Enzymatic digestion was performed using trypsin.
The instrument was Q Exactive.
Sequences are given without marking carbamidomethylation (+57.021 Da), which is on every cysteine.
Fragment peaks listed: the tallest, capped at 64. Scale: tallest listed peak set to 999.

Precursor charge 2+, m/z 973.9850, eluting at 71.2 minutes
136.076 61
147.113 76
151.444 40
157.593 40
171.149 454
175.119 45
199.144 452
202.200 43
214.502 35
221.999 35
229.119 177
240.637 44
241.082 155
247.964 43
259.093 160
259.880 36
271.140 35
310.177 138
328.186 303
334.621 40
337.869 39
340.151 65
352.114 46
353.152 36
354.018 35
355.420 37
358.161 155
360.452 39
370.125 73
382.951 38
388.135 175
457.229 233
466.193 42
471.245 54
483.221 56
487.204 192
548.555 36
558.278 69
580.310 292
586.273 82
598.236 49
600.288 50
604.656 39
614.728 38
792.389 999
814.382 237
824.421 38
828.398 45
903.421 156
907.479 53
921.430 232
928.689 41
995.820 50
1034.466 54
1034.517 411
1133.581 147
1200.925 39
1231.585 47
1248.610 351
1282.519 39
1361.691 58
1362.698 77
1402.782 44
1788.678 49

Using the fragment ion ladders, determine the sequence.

Precursor neutral mass is 1945.955 Da (m/z 973.9850, charge state 2+).

y series, read from the C-terminus, beginning at water plus a proton (19.018):
y1 147.113: +128.095 = K
y2 310.177: +163.064 = Y
y? 580.310: +270.133 = a gap that fits N + R (order open)
y? 792.389: +212.079 = a gap that fits D + P (order open)
y? 921.430: +129.041 = E
y? 1034.517: +113.087 = L/I
y? 1133.581: +99.064 = V
y? 1248.610: +115.029 = D
y? 1361.691: +113.081 = L/I
Delta (MH+ - last y): 585.27 = a stretch that the mass alone does not identify

b series, reading in from the N-terminus, initial value a proton (1.007):
b2 199.144: +198.137 = tentatively V + V
b3 328.186: +129.042 = E
b4 457.229: +129.043 = E
b5 586.273: +129.044 = E
b7 814.382: +228.109 = a gap that fits D + L/I, or E + V, or M + P (order open)

These steps get as far as <198.137>EEELDVLE<212.079><270.133>YK, leaving the gaps open. Leu and Ile weigh the same, so both are written L.

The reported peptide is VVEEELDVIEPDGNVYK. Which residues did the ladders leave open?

198.137: VV, 198.137 by calculation
212.079: PD, 212.080 by calculation
270.133: GNV, 270.133 by calculation
Whole peptide: calculated 1945.952 Da, measured 1945.955.

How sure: 0.99
Assigned peaks: 792.389 = y7+; 171.149 = a2+; 199.144 = b2+; 1034.517 = y9+; 1248.610 = y11+; 328.186 = b3+; 580.310 = y5+; 814.382 = b7+; 457.229 = b4+; 921.430 = y8+; 487.204 = int VEEE; 229.119 = int VE; 388.135 = int EEE; 259.093 = int EE; 903.421 = y8-H2O+; 241.082 = int EE-H2O; 358.161 = int VEE; 1133.581 = y10+; 310.177 = y2+; 586.273 = b5+; 1362.698 = y12+ isotope; 147.113 = y1+; 370.125 = int EEE-H2O; 558.278 = a5+; 340.151 = int VEE-H2O; 136.076 = immonium Y; 1361.691 = y12+; 483.221 = int PDGNV; 1231.585 = y11-NH3+; 271.140 = int GNV